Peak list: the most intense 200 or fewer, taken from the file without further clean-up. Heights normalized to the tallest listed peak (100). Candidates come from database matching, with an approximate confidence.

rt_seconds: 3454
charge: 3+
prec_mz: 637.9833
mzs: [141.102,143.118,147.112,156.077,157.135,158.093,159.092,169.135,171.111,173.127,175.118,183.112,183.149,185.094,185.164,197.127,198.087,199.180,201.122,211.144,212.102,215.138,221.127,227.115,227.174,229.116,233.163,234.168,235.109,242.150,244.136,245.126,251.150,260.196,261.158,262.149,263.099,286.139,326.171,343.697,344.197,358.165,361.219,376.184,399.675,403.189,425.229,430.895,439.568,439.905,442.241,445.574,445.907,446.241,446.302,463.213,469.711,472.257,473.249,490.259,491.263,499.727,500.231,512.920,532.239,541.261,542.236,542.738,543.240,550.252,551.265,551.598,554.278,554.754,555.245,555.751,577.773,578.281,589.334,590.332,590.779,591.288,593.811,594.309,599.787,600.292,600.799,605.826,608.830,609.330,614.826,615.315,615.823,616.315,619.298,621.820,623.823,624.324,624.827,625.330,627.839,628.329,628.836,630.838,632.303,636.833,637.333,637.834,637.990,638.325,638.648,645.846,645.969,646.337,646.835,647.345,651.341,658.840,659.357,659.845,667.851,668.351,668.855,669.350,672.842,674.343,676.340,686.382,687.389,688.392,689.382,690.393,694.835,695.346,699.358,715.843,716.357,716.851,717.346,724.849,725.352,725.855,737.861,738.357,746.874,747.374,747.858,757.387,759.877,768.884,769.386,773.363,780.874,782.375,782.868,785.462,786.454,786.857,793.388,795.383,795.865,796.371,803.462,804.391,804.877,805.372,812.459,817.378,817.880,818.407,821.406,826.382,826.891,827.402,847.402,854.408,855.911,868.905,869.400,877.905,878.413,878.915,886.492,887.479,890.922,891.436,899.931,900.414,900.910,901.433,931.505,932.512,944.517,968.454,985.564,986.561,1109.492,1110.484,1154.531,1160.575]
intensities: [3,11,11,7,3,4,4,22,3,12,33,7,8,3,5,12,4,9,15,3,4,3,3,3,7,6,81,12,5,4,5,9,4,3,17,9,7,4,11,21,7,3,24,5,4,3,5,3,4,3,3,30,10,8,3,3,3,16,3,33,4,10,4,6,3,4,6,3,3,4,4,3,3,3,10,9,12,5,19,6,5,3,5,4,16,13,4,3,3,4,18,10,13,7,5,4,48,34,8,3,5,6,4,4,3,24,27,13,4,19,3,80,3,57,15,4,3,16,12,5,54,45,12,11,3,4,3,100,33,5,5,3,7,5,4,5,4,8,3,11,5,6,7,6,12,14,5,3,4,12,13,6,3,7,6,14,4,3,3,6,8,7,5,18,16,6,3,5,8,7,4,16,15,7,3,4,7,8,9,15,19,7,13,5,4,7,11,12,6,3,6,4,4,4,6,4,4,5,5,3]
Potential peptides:
- LFDSDPITVTVPVEVSR plus a calcium ion in place of two protons (+37.947 Da), site not determined (good)
Neutral mass: 1910.928 Da
Marked peaks:
- 158.093: y1-NH3
- 175.118: y1
- 233.163: a2
- 234.168: a2+i
- 244.136: y2-H2O
- 245.126: y2-NH3
- 261.158: b2
- 262.149: y2
- 326.171: int(PVE)
- 343.697: y6^2
- 344.197: y6^2+i
- 361.219: y3
- 376.184: b3
- 463.213: b4
- 472.257: y4-H2O
- 490.259: y4
- 491.263: y4+i
- 512.920: y14^3
- 551.265: y15^3
- 551.598: y15^3+i
- 589.334: y5
- 590.332: y5+i
- 632.303: prec-NH3^3
- 686.382: y6
- 687.389: y6+i
- 688.392: y6+2i
- 716.357: y13-H2O^2
- 716.851: y13-NH3^2
- 759.877: y14-H2O^2
- 768.884: y14^2
- 769.386: y14^2+i
- 785.462: y7
- 817.378: y15-H2O^2
- 817.880: y15-NH3^2
- 826.382: y15^2
- 826.891: y15^2+i
- 886.492: y8
- 890.922: y16-H2O^2
- 899.931: y16^2
- 985.564: y9
- 986.561: y9+i
- 1109.492: b10-H2O

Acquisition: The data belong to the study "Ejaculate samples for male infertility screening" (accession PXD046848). Organism(s): Homo sapiens. Recorded for this sample: material: whole ejaculate; clinical group: healthy normozoospermic fertile. Digestion enzyme: trypsin. The peptides were measured on Q Exactive HF.